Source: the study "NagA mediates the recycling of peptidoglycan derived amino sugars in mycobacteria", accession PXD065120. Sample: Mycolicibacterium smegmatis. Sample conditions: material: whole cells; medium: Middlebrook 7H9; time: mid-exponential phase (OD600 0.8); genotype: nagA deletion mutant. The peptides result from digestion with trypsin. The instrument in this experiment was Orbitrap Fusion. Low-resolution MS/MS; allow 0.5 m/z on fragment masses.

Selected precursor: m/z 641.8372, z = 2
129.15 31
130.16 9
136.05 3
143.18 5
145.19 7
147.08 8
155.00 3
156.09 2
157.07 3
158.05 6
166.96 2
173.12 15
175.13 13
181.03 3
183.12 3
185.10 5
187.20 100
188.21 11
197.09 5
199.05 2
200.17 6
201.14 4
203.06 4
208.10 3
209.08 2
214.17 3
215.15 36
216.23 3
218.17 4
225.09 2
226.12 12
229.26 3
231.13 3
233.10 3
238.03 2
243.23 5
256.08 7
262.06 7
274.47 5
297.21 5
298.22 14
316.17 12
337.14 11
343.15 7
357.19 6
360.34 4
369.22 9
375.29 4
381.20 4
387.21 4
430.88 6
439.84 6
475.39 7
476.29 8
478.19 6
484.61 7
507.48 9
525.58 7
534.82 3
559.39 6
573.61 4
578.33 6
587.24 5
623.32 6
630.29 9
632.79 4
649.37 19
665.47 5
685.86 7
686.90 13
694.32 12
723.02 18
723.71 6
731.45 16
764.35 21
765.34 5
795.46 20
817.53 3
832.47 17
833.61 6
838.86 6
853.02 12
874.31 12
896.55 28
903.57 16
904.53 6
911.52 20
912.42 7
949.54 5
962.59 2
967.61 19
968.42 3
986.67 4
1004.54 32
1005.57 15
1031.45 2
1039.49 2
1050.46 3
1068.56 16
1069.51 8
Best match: TLTATTAM(+15.99)TLSR - 99%
Molecular formula: C52H95N15O20S
Theoretical neutral mass: 1281.6599 Da
Precursor mass error: -0.0 ppm
Explained intensity: 36%
Bond coverage: 9 of 11
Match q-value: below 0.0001
Measured neutral mass: 1281.660 Da
Ion assignments:
  175.13 y1 +R
  375.29 y3 +LS
  476.29 y4 +T
  623.32 y5 +M(+15.99)
  694.32 y6 +A
  795.46 y7 +T
  896.55 y8 +T
  967.61 y9 +A
  1068.56 y10 +T
  215.15 b2 +TL
  316.17 b3 +T
  387.21 b4 +A
  357.19 y3-H2O
  949.54 y9-H2O
  1050.46 y10-H2O
  197.09 b2-H2O
  298.22 b3-H2O
  369.22 b4-H2O
  187.20 a2
  968.42 y9 iso1
  1069.51 y10 iso1